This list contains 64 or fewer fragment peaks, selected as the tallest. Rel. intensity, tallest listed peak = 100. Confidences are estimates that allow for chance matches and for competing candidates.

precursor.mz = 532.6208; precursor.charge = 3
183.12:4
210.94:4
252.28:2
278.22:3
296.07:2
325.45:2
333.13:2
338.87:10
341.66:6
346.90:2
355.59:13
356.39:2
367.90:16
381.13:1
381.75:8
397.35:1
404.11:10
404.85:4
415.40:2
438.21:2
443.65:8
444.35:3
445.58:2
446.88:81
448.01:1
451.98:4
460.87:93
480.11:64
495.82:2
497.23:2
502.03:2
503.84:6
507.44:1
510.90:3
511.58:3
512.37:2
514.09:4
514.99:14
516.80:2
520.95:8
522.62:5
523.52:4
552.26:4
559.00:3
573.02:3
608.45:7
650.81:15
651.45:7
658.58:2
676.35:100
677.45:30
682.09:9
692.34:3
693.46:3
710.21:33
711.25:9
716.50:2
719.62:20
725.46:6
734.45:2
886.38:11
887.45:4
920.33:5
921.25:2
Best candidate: SAHNYHPIPVVFSK [99%]
Mods: none
Elemental formula: C75H110N20O19
Monoisotopic mass: 1594.8256 Da
Error: +9.4 ppm
Share of listed intensity explained: 66%
Bonds covered: 10 of 13
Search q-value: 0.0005
Order not shown by the fragments: S1-A2, N4-Y5, P9-V10
Peaks accounted for: [(480.11, "y4"), (676.35, "y6"), (338.87, "y6(2+)"), (886.38, "y8"), (443.65, "y8(2+)"), (650.81, "y11(2+)"), (719.62, "y12(2+)"), (296.07, "b3"), (573.02, "b5"), (710.21, "b6"), (355.59, "b6(2+)"), (404.11, "b7(2+)"), (920.33, "b8"), (460.87, "b8(2+)"), (608.45, "b11(2+)"), (682.09, "b12(2+)"), (725.46, "b13(2+)"), (677.45, "y6+i"), (711.25, "b6+i"), (887.45, "y8+i"), (921.25, "b8+i")]

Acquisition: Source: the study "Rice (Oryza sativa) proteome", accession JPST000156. The sample originates from Oryza sativa. Conditions of this sample: material: undifferentiated cultured cells; extract: tryptic digest; fraction: IEF fraction 5. Enzyme: trypsin. Data were collected on LTQ Orbitrap. Fragment tolerance: 0.5 m/z.